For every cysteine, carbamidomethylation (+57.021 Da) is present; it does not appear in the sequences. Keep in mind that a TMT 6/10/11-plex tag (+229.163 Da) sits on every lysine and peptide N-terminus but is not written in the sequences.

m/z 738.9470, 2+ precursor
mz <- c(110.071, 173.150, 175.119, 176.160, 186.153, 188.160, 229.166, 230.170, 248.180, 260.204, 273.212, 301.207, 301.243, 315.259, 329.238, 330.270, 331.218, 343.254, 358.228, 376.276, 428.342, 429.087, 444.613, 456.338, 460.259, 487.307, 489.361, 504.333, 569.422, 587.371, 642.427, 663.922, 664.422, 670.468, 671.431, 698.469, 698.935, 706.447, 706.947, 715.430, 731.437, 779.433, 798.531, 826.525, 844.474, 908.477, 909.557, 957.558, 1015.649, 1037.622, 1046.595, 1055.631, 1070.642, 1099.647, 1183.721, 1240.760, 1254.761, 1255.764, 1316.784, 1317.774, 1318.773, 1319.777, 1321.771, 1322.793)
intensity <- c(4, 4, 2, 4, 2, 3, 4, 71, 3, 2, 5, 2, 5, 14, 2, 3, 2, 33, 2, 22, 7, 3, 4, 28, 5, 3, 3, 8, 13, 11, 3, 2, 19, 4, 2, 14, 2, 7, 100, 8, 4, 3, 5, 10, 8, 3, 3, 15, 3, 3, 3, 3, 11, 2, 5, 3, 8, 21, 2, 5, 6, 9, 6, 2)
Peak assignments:
376.276  y1 +K
504.333  y2 +Q
779.433  y4 +QM[+15.9949]
908.477  y5 +E
343.254  b1 +L
456.338  b2 +I
569.422  b3 +L
698.469  b4 +E
826.525  b5 +Q
487.307  y2-NH3
587.371  y3-CH4SO
715.430  y4-CH4SO
844.474  y5-CH4SO
957.558  y6-CH4SO
1070.642  y7-CH4SO
909.557  b6-CH4SO
1037.622  b7-CH4SO
315.259  a1
428.342  a2
670.468  a4
798.531  a5
706.947  parent-CH4SO²⁺
230.170  tag ion
First choice: LILEQM[+15.9949]QK
Estimated confidence: secure, 99%
Modifications: oxidation on M6; Calculated monoisotopic mass: 1475.8787 Da; Error: +0.5 ppm; Measured neutral mass: 1475.879 Da; Order not fixed by the main ion series: none

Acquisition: The sample was taken from Rattus norvegicus. The sample: strain: INS-1E; material: cell lysate; medium: Krebs-Ringer bicarbonate HEPES buffer; multiplexed conditions: high glucose 16.7 mM and low glucose 2.5 mM at 5, 30 and 60 min. The proteins were cleaved with trypsin. Data were collected on LTQ Orbitrap Elite.